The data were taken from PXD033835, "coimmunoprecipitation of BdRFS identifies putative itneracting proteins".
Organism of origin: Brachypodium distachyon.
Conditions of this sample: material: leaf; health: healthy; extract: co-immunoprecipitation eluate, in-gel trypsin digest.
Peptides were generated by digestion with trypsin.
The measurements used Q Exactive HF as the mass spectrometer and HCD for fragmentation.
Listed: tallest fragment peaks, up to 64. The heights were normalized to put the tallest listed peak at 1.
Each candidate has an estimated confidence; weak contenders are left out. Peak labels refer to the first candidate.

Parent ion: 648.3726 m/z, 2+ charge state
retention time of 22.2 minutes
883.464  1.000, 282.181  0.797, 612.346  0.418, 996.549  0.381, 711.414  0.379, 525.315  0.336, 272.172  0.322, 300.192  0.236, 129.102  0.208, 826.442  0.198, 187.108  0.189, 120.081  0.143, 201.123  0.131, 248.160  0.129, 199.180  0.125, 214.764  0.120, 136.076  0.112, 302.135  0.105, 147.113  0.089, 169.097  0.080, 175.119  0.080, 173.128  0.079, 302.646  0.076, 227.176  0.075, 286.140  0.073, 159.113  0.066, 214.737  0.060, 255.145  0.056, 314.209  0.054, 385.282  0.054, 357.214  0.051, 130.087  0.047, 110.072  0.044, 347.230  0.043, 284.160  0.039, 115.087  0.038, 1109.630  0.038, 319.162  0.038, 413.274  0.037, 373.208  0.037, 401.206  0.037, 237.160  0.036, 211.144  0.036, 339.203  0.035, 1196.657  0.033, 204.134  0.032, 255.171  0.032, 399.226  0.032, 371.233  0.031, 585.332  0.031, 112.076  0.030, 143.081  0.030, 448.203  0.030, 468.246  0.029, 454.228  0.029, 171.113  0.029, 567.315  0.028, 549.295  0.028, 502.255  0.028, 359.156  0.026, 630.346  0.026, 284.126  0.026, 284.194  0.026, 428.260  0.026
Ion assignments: 175.119 (y1) | 272.172 (y2) | 428.260 (y4) | 525.315 (y5) | 612.346 (y6) | 711.414 (y7) | 826.442 (y8) | 883.464 (y9) | 996.549 (y10) | 1109.630 (y11) | 1196.657 (y12) | 187.108 (b2) | 300.192 (b3) | 413.274 (b4) | 255.145 (y2-NH3) | 169.097 (b2-H2O) | 282.181 (b3-H2O) | 567.315 (b6-H2O) | 159.113 (a2) | 385.282 (a4) | 171.113 (int(LG)) | 173.128 (int(SL-CO)) | 199.180 (int(LL-CO)) | 201.123 (int(SL)) | 227.176 (int(LL)) | 284.126 (int(DVS-H2O)) | 284.160 (int(VSP)) | 284.194 (int(LLG)) | 286.140 (int(LGD)) | 302.135 (int(DVS)) | 314.209 (int(SLL)) | 359.156 (int(GDVS)) | 399.226 (int(LLGD))
Best hit: VSLLGDVSPGVPR - 0.99
Chemical formula: C57H98N16O18
Calculated monoisotopic mass: 1294.7245 Da
Share of listed intensity explained: 76%
Backbone bonds with an ion: 11 of 12
Source protein: Fibronectin type III-like domain-containing protein (LOC100826449, I1IF60)
Position in protein: 62-74
Measured neutral mass: 1294.731 Da
Order taken from the database: G10-V11